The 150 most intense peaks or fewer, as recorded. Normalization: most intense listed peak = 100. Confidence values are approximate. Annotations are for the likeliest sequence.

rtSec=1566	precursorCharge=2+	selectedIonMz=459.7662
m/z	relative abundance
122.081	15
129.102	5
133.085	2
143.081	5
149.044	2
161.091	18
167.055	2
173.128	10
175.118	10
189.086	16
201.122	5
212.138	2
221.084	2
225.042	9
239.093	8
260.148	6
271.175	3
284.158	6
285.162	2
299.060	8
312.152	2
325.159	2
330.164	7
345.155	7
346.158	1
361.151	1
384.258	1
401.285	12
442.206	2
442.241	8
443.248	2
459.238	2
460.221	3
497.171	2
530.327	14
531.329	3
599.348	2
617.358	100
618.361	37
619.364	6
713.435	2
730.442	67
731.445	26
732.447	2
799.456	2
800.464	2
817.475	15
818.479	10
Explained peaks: y1+ +R (175.118) | y3+ +LI (401.285) | y4+ +E (530.327) | y5+ +S (617.358) | y6+ +I (730.442) | y7+ +S (817.475) | b2+ +TS (189.086) | y2-NH3+ (271.175) | y3-NH3+ (384.258) | y5-H2O+ (599.348) | y7-H2O+ (799.456) | b3-H2O+ (284.158) | a2+ (161.091) | internal-SI-CO (173.128) | internal-SI (201.122) | internal-ISE-H2O (312.152) | internal-ISE (330.164) | internal-ISEL (443.248) | b3-H2O+ 13C (285.162) | y4+ 13C (531.329) | y5+ 13C (618.361) | y5+ 13C2 (619.364) | y6+ 13C (731.445) | y6+ 13C2 (732.447) | y7-H2O+ 13C (800.464) | y7+ 13C (818.479)
Suggested sequence: TSISELIR - secure
Calculated monoisotopic mass: 917.5182 Da; Bonds covered: 6 of 7; Protein match: Dynein heavy chain (SS50377_17131, V6LF91); Residues: 4477-4484; Order not fixed by the main ion series: none

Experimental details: Derived from Spironucleus salmonicida. Sample conditions: extract: native anti-HA co-immunoprecipitation eluate. Protease for the digest: trypsin. The mass spectrometer used for acquisition was Orbitrap Fusion Lumos.